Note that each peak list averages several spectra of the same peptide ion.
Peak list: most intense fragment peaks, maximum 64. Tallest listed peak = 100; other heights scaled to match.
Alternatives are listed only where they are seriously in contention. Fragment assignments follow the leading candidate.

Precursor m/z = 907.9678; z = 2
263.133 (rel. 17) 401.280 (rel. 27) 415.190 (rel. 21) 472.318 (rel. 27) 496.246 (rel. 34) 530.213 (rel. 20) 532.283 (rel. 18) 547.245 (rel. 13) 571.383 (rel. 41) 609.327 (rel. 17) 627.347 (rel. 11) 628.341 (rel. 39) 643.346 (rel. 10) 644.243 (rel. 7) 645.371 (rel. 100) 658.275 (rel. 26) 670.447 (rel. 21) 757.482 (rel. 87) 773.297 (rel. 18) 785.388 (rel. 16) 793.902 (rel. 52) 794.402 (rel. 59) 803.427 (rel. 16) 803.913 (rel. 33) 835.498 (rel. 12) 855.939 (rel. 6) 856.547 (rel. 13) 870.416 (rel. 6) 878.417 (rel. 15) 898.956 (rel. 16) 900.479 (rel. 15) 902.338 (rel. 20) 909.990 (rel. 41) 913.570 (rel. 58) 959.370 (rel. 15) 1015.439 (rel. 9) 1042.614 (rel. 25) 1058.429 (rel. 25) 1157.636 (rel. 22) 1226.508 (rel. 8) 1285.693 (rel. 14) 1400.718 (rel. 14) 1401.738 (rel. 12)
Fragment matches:
- 401.28: y3 +LLR
- 472.32: y4 +A
- 571.38: y5 +V
- 670.45: y6 +V
- 757.48: y7 +S
- 856.55: y8 +V
- 913.57: y9 +G
- 1042.61: y10 +E
- 1157.64: y11 +D
- 1285.69: y12 +Q
- 643.35: y12++
- 1400.72: y13 +D
- 793.90: y14++ +W
- 415.19: b3 +DLW
- 530.21: b4 +D
- 658.28: b5 +Q
- 773.30: b6 +D
- 902.34: b7 +E
- 959.37: b8 +G
- 1058.43: b9 +V
- 785.39: y14-NH3++
- 1226.51: b11-H2O
- 898.96: precursor-H2O++
- 794.40: y14++ isotope
- 1401.74: y13 isotope
Candidates: {"DLWDQDEGVSVVALLR": "99%"}
PTMs: none; Elemental formula: C80H127N21O27; Calculated mass: 1813.9210 Da; Share of listed intensity explained: 62%; Order not fixed by the main ion series: D1-L2, L14-R16

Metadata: The sample originates from Zea mays. Fragmentation: CID.